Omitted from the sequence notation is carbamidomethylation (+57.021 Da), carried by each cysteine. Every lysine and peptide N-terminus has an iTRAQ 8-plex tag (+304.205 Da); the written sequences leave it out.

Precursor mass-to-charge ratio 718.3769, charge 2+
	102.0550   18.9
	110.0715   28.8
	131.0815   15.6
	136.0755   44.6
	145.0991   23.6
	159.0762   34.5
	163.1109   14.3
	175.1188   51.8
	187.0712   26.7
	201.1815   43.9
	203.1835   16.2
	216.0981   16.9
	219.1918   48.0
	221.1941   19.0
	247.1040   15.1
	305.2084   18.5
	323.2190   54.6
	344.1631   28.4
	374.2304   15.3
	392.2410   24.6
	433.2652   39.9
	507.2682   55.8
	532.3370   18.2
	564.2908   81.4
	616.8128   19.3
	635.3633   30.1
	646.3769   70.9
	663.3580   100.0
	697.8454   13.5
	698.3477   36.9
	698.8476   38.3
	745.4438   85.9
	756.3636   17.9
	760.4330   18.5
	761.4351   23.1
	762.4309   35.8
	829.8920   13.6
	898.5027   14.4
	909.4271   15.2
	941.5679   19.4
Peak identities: 247.10 is y2; 433.27 is b1; 532.34 is b2; 646.38 is b3; 745.44 is b4; 941.57 is b6; 305.21 is tag ion
Peptide call: QVNVPVM[+15.9949]TNN (very high)
Elemental formula: C53[13C]7H102N17[15N]O20S
Calculated mass: 1434.7444 Da
Matched intensity: 20%
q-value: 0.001
Protein match: chymotrypsin (chymotrypsin A, O18487)
Taxon: Penaeus vannamei
Stretches of unproven order: P5-V6, M7-T8

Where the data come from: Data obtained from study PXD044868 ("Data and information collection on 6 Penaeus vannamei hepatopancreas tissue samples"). The sample derives from Penaeus vannamei. Sample conditions: material: hepatopancreas; treatment: white spot syndrome virus infection; time: 12 h post infection. Proteolysis was carried out with trypsin. Instrument for these spectra: Q Exactive HF.